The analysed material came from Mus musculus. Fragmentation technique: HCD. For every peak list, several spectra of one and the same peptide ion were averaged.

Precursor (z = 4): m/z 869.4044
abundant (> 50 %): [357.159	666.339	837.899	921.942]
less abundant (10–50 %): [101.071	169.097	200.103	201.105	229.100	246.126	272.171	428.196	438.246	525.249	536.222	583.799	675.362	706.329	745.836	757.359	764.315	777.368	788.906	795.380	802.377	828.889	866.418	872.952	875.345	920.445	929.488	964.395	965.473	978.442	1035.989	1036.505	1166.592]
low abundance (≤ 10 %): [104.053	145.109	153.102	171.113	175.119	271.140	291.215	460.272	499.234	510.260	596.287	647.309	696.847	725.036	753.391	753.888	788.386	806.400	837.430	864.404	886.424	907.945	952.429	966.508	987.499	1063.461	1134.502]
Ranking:
1. (+144.10)-LGAEEERPGT(+79.97)PELAPAPMQAAAVAEPMPS(+79.97)PR (99%)
Modifications: an iTRAQ 4-plex tag on the N-terminus, phosphorylation on T10 and phosphorylation on S29 | Source protein: SH3 and multiple ankyrin repeat domains protein 3 (Shank3, Q4ACU6) | Residues: 1225-1255 | Species: Mus musculus | Residues whose order the peaks leave open: L1-R7, P8-E12, P17-M18, Q19-A21, A24-E25, P26-M27, P28-S29
Ions assigned: y1 +R = 175.119, y2 +P = 272.171, y4 +PS(+79.97) = 536.222, y6 +PM = 764.315, y8 +AE = 964.395, y9 +V = 1063.461, y10 +A = 1134.502, b7 = 929.488, b12(2+) = 745.836, b13(2+) +L = 802.377, b14(2+) +A = 837.899, b15(2+) +P = 886.424, b16(2+) +A = 921.942, b18(2+) +PM = 1035.989, y4-H3PO4 = 438.246, y6-H3PO4 = 666.339, y7-H3PO4 = 795.380, y7-H2O = 875.345, y8-H3PO4 = 866.418, b10-H3PO4 = 1166.592, b10-H3PO4(2+) = 583.799, b12-H3PO4(2+) = 696.847, b13-H3PO4(2+) = 753.391, b14-H3PO4(2+) = 788.906, b14-H2O(2+) = 828.889, b15-H3PO4(2+) = 837.430, b16-H3PO4(2+) = 872.952, internal-AP = 169.097, internal-AV = 171.113, internal-QA = 200.103, internal-PM-CO = 201.105, internal-PM = 229.100, internal-QAA = 271.140, internal-PMQ = 357.159, internal-APMQ = 428.196, internal-PMQAA = 499.234, internal-PAPMQ = 525.249, internal-PAPMQA = 596.287, immonium Q = 101.071, immonium M = 104.053, intact tag = 145.109, b13-H3PO4(2+) 13C = 753.888, b18(2+) 13C = 1036.505